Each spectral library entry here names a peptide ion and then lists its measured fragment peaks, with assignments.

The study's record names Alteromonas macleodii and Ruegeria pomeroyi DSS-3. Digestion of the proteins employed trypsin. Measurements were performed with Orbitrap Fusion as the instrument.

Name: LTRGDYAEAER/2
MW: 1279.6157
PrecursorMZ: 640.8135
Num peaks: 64
152.057 748
158.092 170 y1-NH3
175.119 999 y1
187.144 170 a2
188.038 131
201.088 118 internal AE
205.064 125
208.072 144
215.139 137 b2
226.155 100
230.114 95
241.129 112
248.078 73
249.098 113
266.161 76
269.125 159
284.171 139
287.136 117 y2-NH3
303.214 193
306.049 263
312.048 107
330.060 95
340.161 96
348.071 80
358.172 89 y3-NH3
371.239 137 b3
375.199 451 y3
410.027 77
428.038 83
504.238 98 y4
525.235 100 y9-NH3 2+
543.289 466 b5
575.281 133 y5
582.300 80
584.275 82 y10 2+
585.306 119
591.315 85
591.817 100
601.279 106
618.804 131
623.294 121
624.323 88
627.852 140
631.812 220 p-H2O 2+
632.306 286 p-NH3 2+
632.839 194
633.332 154
706.352 94 b6
738.341 558 y6
777.386 204 b7
786.394 96
824.466 75
853.366 82 y7
878.434 176 a8
901.483 117
906.431 451 b8
910.389 475 y8
925.512 83
977.474 148 b9
1049.461 176 y9-NH3
1078.525 167
1106.512 318 b10
1124.525 127
1150.517 147 y10-NH3
Match probability: 0.99

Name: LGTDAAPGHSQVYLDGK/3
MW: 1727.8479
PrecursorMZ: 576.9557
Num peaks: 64
159.076 246
171.112 480 b2
175.119 527
186.123 205 y2-H2O
187.071 198
192.101 200
199.071 146
204.134 999 y2
207.112 409
217.081 267
235.107 165
237.123 265
246.090 124
246.181 107
256.092 212 internal GTD-H2O
258.087 223
261.159 127
270.108 126 internal TDA-H2O
272.172 262
274.103 166 internal GTD
288.118 261 internal TDA
292.139 140 internal PGH
303.213 325
317.217 165
319.161 406 y3
327.129 154
332.196 277
345.138 147 internal GTDA
357.158 125
370.170 150
387.198 423
398.166 148
432.247 206 y4
491.262 161
491.771 111
500.284 285
507.232 113 internal PGHSQ
513.312 239
523.766 210 y9 2+
533.259 115
533.591 150
550.262 135
591.800 212 y11-H2O 2+
595.307 225 y5
600.803 969 y11 2+
606.299 204 internal PGHSQV
625.367 432
636.327 187 y12 2+
636.821 177
641.376 231
671.834 160 y13 2+
694.382 112 y6
745.460 133
756.401 221
769.363 114
808.388 108 y16 2+
816.492 132
887.434 215
909.465 327 y8
917.534 192
982.443 125
997.471 248
1103.550 109 y10
1200.601 441 y11
Match probability: 0.99

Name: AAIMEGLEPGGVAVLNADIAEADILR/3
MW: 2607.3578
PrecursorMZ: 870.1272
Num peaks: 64
155.081 135 internal PG
169.134 343
171.113 159 internal GL
175.119 496 y1
185.128 143 internal AI
186.087 212 internal NA
197.128 197
201.123 293
211.144 165
212.102 182 internal PGG
228.133 211 internal LN
229.116 150
235.107 737
242.149 195
254.150 140
256.165 428 b3
261.090 134 internal ME
263.102 359
283.176 219
288.202 172 y2
300.155 132 internal EGL
301.114 142 internal NAD
304.096 161
311.172 304 internal PGGV
357.161 148
369.178 138
382.208 360 internal PGGVA
401.287 411 y3
422.202 153
481.279 277 internal PGGVAV
528.769 181
587.353 383 y5
686.355 198 b7
689.375 172
702.308 172
716.394 459 y6
750.374 251
787.428 999 y7
804.390 160
815.394 375 b8
875.435 355
894.460 173
896.455 131
900.514 478 y8
988.519 265
1015.542 729 y9
1026.493 131 b11
1026.992 326
1086.580 414 y10
1102.080 176
1102.571 435 y22-H2O 2+
1111.646 409
1116.579 229
1125.052 405
1187.611 461
1196.593 188 b13
1200.621 708 y11
1239.701 261
1286.686 158
1296.683 190 y12-NH3
1297.663 150
1308.626 149
1313.710 352 y12
1414.746 314
Match probability: 0.99

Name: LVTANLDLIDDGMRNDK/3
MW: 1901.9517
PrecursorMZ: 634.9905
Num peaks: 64
157.133 85
159.076 77
159.091 125
169.097 100
173.092 153
173.128 76
175.119 313
183.149 182
185.165 999 a2
186.087 86
187.144 209
199.107 99
200.139 143
201.123 127
211.144 116
213.160 349 b2
215.139 203
217.082 93
226.118 83
227.102 65
228.134 154
229.117 86
272.169 72
287.134 229 internal TAN
298.139 78
343.162 128 internal NLD
374.214 69
389.061 116
475.261 146
492.283 96
498.222 74
515.247 107
570.339 142
571.347 154
588.787 68 y10 2+
590.348 67
638.324 196
646.294 104 y11 2+
649.363 97
649.864 120
689.416 91
699.378 82
700.379 135
703.337 72
720.345 290 y6
738.346 67
758.436 86
759.860 106 y13 2+
760.351 102
794.412 95
795.380 108 y14 2+
835.368 233 y7
845.906 275 y15 2+
853.367 188
881.445 99
942.442 103
950.396 381 y8
967.569 90
968.582 99
969.562 84
983.547 145
1063.484 276 y9
1176.576 161 y10
1291.588 202 y11
Match probability: 0.99